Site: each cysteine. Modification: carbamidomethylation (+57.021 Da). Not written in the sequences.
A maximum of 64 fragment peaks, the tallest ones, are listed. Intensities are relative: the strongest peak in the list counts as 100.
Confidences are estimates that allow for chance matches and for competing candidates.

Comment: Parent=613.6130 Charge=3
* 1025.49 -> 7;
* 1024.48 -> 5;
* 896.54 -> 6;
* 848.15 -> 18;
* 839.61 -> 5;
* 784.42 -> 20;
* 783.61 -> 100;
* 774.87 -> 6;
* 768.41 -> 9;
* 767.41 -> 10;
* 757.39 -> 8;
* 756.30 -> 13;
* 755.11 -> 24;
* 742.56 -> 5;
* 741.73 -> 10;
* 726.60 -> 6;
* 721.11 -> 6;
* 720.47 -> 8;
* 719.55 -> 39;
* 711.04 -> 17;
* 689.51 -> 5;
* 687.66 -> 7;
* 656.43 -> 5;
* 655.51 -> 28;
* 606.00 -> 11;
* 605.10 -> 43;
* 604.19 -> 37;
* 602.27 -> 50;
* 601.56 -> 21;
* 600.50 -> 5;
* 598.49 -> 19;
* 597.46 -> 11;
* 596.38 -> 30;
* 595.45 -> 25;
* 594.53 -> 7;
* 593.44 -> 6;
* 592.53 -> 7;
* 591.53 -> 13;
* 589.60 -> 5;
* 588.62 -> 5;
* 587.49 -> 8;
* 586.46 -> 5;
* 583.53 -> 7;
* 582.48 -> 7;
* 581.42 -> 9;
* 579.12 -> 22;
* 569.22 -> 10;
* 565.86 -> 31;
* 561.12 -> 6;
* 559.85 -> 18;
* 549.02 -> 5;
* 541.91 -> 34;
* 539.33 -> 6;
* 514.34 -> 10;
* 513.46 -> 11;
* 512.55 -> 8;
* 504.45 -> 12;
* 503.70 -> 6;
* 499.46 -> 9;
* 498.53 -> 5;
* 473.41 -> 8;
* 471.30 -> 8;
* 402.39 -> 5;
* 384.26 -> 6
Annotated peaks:
- y8^2, 473.41
- y9^2, 541.91
- y15^3, 565.86
- y10^2, 598.49
- y11^2, 655.51
- y12^2, 719.55
- b14^2, 726.60
- y13^2, 755.11
- y14^2 or b15^2, 783.61
- y15^2 or y7, 848.15
Best candidate: GSEGAQNIHPDSEENVR - near certain
PTMs: none
Share of listed intensity explained: 34%
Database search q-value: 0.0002
Observed mass: 1837.817 Da
Residues whose order the peaks leave open: G1-S2, E3-G4, P10-E14, N15-R17

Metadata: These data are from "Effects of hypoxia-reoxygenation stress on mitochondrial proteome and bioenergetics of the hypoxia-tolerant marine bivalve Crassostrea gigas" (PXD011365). Taxon: Magallana gigas. Recorded for this sample: material: gill mitochondria; extract: phosphoprotein-enriched mitochondrial proteins. Proteolysis: trypsin. Fragments were measured at unit resolution, so match them within 0.5 m/z.